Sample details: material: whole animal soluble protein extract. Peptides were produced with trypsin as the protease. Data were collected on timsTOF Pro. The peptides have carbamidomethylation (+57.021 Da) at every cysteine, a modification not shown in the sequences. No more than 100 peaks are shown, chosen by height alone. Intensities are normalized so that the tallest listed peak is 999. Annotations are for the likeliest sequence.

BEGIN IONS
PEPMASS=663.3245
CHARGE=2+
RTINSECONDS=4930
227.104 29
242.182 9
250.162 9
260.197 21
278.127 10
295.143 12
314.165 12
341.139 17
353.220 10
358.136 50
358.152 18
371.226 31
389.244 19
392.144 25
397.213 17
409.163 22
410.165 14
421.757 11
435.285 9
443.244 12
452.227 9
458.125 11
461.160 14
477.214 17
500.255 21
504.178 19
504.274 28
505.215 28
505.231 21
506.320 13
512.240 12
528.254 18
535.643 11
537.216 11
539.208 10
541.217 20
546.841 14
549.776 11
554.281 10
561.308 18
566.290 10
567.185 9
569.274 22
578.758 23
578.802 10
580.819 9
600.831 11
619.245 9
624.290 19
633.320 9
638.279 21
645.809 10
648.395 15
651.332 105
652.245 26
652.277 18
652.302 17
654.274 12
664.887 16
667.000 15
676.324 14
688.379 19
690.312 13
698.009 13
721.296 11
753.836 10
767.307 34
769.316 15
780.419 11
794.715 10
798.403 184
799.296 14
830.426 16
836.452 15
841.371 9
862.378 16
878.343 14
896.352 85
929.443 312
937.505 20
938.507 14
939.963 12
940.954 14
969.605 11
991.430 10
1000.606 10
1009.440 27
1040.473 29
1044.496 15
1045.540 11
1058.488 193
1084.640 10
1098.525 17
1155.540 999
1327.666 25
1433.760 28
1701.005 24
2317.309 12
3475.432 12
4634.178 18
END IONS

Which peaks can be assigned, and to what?
- y(9)+, 1155.540
- y(7)+, 929.443
- y(8)+, 1058.488
- y(6)+, 798.403
- y(5)+, 651.332
- int PEMFFD, 767.307
- y(3)-H2O+, 371.226
- y(8)-H2O+, 1040.473
- int PE, 227.104
- y(4)+, 504.274
- int PEMF, 505.215
- int FDE, 392.144
- y(9)-H2O++, 569.274
- int FDEI, 505.231
- a(5)+, 500.255
- y(2)+, 260.197
- y(3)+, 389.244
- b(5)+, 528.254
- int PEMFF, 652.277
- b(4)+, 397.213
- int FF, 295.143
- y(5)-H2O+, 633.320

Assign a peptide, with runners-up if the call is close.
  GLPEMFFDEIK: 99%